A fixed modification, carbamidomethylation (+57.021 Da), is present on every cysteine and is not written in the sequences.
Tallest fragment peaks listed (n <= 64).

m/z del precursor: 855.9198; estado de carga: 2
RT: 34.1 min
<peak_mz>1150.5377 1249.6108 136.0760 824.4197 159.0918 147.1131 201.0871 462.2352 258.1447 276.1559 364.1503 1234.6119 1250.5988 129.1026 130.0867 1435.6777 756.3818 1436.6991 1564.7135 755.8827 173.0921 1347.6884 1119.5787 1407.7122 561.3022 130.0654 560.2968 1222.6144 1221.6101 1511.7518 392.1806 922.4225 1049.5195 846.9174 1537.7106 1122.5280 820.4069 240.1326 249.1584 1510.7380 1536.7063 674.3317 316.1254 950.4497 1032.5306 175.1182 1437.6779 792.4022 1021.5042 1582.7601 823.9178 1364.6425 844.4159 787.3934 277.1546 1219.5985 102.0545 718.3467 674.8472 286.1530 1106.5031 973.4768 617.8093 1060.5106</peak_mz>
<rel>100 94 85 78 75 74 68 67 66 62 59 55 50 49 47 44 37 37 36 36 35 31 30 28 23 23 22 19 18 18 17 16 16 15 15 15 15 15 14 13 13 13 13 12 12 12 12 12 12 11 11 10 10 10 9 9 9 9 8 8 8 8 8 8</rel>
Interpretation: AEYLDSSRVEVWEK (very high)
Molecular formula: C76H115N19O26
Monoisotopic mass: 1709.8261 Da
Precursor mass error: -0.6 ppm
Bond coverage: 12 of 13
Neutral mass: 1709.825 Da
Residues the ladder does not order: S7-R8
Annotated peaks: immonium E (102.05) | y1-H2O (129.10) | y1-NH3 (130.09) | immonium Y (136.08) | y1 (147.11) | immonium W (159.09) | a2 (173.09) | b2 (201.09) | int. YL-CO (249.16) | y2-H2O (258.14) | y2 (276.16) | int. YL (277.15) | int. VW (286.15) | b3 (364.15) | int. YLD (392.18) | y3 (462.24) | y9^2+ (560.30) | y4 (561.30) | y10^2+ (617.81) | b12^2+ (718.35) | y12^2+ (755.88) | y12^2+ isotope (756.38) | y13^2+ (820.41) | precursor-H2O^2+ (846.92) | b8 (922.42) | b9 (1021.50) | y8 (1032.53) | y9 (1119.58) | b10 (1150.54) | a11 (1221.61) | a11 isotope (1222.61) | y10 (1234.61) | b11 (1249.61) | y11 (1347.69) | b12 (1435.68) | y12 (1510.74) | y12 isotope (1511.75) | b13 (1564.71)

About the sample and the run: Conditions of this sample: run type: standard. Fragmentation | HCD. Source: synthetic peptides.